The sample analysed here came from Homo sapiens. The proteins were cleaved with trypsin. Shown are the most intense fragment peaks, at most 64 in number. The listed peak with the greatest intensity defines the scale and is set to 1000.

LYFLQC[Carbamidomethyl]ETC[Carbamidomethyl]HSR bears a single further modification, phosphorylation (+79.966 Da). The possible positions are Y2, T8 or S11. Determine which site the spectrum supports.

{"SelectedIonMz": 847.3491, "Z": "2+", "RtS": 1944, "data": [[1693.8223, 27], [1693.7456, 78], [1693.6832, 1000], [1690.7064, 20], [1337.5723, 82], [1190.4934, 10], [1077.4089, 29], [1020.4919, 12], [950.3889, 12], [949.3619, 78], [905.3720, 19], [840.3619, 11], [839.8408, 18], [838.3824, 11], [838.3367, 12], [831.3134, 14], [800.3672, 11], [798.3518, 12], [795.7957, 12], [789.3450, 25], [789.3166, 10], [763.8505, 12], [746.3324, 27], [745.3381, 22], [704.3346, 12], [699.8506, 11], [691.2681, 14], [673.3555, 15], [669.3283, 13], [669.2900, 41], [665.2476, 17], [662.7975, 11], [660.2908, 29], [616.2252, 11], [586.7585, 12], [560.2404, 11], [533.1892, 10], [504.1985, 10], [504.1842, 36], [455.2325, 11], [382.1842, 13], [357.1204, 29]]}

Modified at Y2: LY[Phospho]FLQC[Carbamidomethyl]ETC[Carbamidomethyl]HSR. y10++ at 669.2900, y7 at 949.3619 and y10 at 1337.5723 will fit Y2 but will not fit T8. Fits Y2, not S11: y10++ at 669.2900, y7 at 949.3619 and y10 at 1337.5723.

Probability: 0.99
Peak annotations: b2 at 357.1204; y3-NH3 at 382.1842; b3 at 504.1842; y9-H2O++ at 586.7585; y5 at 660.2908; y10++ at 669.2900; b5 at 745.3381; y6 at 789.3450; p-H3PO4++ at 798.3518; p-H2O++ at 838.3367; b6 at 905.3720; y7 at 949.3619; y8 at 1077.4089; y9 at 1190.4934; y10 at 1337.5723; p at 1693.6832